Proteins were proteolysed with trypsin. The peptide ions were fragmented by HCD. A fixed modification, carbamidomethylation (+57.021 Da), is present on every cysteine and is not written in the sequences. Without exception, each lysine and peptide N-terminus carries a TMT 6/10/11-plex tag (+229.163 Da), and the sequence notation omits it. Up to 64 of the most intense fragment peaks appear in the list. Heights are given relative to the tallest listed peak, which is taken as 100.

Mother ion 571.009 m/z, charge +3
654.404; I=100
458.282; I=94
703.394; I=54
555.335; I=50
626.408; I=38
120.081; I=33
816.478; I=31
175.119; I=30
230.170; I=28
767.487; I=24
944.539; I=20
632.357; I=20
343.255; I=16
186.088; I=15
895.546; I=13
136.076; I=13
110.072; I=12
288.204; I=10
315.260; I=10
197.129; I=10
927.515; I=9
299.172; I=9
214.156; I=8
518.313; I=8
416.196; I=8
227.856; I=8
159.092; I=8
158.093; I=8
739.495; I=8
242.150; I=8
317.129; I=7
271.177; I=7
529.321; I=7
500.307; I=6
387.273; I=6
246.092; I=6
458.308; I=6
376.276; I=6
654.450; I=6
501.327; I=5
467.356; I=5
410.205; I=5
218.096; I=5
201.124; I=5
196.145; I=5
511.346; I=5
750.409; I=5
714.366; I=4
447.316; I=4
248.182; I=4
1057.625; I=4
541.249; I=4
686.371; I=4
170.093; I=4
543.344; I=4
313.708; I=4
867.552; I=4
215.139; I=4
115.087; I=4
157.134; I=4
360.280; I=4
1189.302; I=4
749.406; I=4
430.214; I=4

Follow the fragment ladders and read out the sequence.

The neutral mass is 1710.005 Da for the 3+ precursor at m/z 571.009.

Reading the y ions from the C-terminus, with water plus a proton (19.018) as the start:
y1 175.119: +156.101 = R
y2 288.204: +113.085 = L/I
y3 387.273: +99.069 = V
y4 518.313: +131.040 = M
y5 632.357: +114.044 = N
y6 703.394: +71.037 = A
y7 816.478: +113.084 = L/I
y8 944.539: +128.061 = Q
y9 1057.625: +113.086 = L/I
From the end of the y ladder to the whole peptide (MH+): 653.39 = a stretch that the mass alone does not identify

The b ions, taken from the N-terminus, build up from a proton (1.007):
b1 343.255: +342.248 = L/I with the terminal +229.16
b2 458.282: +115.027 = D
b3 555.335: +97.053 = P
b4 654.404: +99.069 = V
b5 767.487: +113.083 = L/I
b6 895.546: +128.059 = Q

Match: IDPVIQIANMVIR, calculated mass 1710.007 Da. Telling L from I takes more than these masses.

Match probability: 0.99
Fragment assignments: 158.093 (y1-NH3) | 175.119 (y1) | 186.088 (internal-AN) | 197.129 (internal-PV) | 214.156 (internal-IQ-CO) | 218.096 (internal-NM-CO) | 230.170 (tag ion) | 242.150 (internal-IQ) | 246.092 (internal-NM) | 271.177 (y2-NH3) | 288.204 (y2) | 299.172 (internal-IAN) | 315.260 (a1) | 317.129 (internal-ANM) | 343.255 (b1) | 387.273 (y3) | 416.196 (internal-ANMV) | 430.214 (internal-IANM) | 458.282 (b2) | 518.313 (y4) | 555.335 (b3) | 626.408 (a4) | 632.357 (y5) | 654.404 (b4) | 686.371 (y6-NH3) | 703.394 (y6) | 739.495 (a5) | 767.487 (b5) | 816.478 (y7) | 867.552 (a6) | 895.546 (b6) | 927.515 (y8-NH3) | 944.539 (y8) | 1057.625 (y9)